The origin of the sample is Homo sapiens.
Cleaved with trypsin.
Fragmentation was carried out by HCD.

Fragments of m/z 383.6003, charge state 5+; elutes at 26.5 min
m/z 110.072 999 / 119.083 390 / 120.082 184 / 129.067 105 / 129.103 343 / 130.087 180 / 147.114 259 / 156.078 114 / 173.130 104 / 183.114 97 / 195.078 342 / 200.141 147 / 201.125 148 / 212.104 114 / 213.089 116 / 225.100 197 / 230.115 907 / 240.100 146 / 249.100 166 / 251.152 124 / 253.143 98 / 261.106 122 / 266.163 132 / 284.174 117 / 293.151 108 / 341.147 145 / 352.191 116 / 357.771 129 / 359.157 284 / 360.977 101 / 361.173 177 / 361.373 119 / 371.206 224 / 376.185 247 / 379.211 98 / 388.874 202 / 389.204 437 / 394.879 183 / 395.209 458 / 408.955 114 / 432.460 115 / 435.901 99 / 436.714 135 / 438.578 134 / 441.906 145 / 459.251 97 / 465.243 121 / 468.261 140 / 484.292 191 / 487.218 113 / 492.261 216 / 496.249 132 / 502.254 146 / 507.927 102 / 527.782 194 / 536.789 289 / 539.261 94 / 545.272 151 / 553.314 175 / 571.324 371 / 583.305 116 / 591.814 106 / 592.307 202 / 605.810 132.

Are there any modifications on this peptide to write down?
No modification to report.

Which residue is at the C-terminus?
K, lysine.

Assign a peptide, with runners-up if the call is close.
TQEQNIQHLNHSLSHK
Probability: 99%

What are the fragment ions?
110.072 = H immonium, 129.103 = y1-H2O, 130.087 = y1-NH3, 147.114 = y1, 173.130 = internal SL-CO, 183.114 = internal SL-H2O, 201.125 = internal SL, 212.104 = b2-H2O, 213.089 = b2-NH3, 225.100 = internal HS, 230.115 = b2, 251.152 = internal HL, 266.163 = y2-H2O, 284.174 = y2, 341.147 = b3-H2O, 359.157 = b3, 371.206 = y3, 379.211 = internal IQH, 438.578 = y11(3+), 459.251 = y8-H2O(2+), 468.261 = y8(2+), 484.292 = y4, 487.218 = b4, 502.254 = internal HLNH, 527.782 = y9-H2O(2+), 536.789 = y9(2+), 553.314 = y5-H2O, 571.324 = y5, 591.814 = y10-H2O(2+), 592.307 = y10-NH3(2+)

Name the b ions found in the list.
b2, b3 and b4.

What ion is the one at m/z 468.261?
At m/z 468.261 the ion is y8(2+), which denotes the last 8 residues (LNHSLSHK), charge 2+.

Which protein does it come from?
Myomegalin (PDE4DIP, Q5VU43), residues 431 to 446.